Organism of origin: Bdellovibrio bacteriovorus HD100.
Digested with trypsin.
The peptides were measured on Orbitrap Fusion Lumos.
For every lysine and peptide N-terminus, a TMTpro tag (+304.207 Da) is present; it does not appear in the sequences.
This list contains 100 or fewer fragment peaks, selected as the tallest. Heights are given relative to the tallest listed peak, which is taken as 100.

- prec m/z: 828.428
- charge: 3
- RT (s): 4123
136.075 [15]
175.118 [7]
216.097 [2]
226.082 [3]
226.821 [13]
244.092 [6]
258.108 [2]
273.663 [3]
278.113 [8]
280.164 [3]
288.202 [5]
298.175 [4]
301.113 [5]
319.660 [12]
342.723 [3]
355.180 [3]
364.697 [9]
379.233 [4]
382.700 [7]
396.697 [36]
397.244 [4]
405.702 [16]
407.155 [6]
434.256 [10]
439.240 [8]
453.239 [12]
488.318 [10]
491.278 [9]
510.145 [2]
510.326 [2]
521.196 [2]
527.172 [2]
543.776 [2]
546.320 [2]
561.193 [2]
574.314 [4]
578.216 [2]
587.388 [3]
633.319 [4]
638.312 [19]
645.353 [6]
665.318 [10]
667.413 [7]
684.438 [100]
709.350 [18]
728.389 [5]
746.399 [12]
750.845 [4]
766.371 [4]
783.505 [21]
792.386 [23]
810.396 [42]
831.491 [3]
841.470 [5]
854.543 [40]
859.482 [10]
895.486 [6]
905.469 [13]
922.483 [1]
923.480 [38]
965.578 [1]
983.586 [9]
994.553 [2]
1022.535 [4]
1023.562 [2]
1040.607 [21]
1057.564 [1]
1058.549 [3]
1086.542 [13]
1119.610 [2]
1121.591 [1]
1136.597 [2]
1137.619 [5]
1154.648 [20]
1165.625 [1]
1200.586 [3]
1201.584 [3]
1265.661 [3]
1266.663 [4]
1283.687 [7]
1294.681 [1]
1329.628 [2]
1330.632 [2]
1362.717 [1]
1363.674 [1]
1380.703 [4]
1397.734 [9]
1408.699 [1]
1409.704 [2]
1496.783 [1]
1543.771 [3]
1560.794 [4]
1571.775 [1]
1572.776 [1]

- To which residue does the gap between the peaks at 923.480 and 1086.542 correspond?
  gap=163.062; residue=tyrosine (Y); residue mass=163.063

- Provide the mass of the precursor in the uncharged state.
  The value is 2482.262 Da, the product of (m/z − 1.00728) and 3.

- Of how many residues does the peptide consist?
  Number of residues: 20.

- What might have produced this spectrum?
  EGM[Oxidation]ATIYNENGEAVPVTVLR (secure, 99%)

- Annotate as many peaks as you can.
  136.08,imm. Y
175.12,y1
216.10,int. NE-CO
226.08,int. NE-H2O
244.09,int. NE
258.11,int. GEA
278.11,int. YN
280.16,int. PVT-H2O
288.20,y2
298.18,int. PVT
301.11,int. ENG
342.72,y6(2+)
397.24,int. VPVT
407.16,int. YNE
434.26,b1
488.32,y4
491.28,b2
510.33,int. PVTVL
521.20,int. YNEN
574.31,b3-CH4SO
587.39,y5
638.31,b3
645.35,b4-CH4SO
667.41,y6-NH3
684.44,y6
709.35,b4
746.40,b5-CH4SO
783.51,y7
792.39,b5-H2O
810.40,b5
854.54,y8
859.48,b6-CH4SO
895.49,a6
905.47,b6-H2O
923.48,b6
965.58,y9-H2O
983.59,y9
1040.61,y10
1058.55,a7
1086.54,b7
1137.62,y11-NH3
1154.65,y11
1200.59,b8
1201.58,b8+i
1266.66,y12-NH3
1283.69,y12
1329.63,b9
1330.63,b9+i
1380.70,y13-NH3
1397.73,y13
1543.77,y14-NH3
1560.79,y14

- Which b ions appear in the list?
  b1, b2, b3, b4, b5, b6, b7, b8 and b9.

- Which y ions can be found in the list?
  y1, y2, y4, y5, y6, y7, y8, y9, y10, y11, y12, y13 and y14.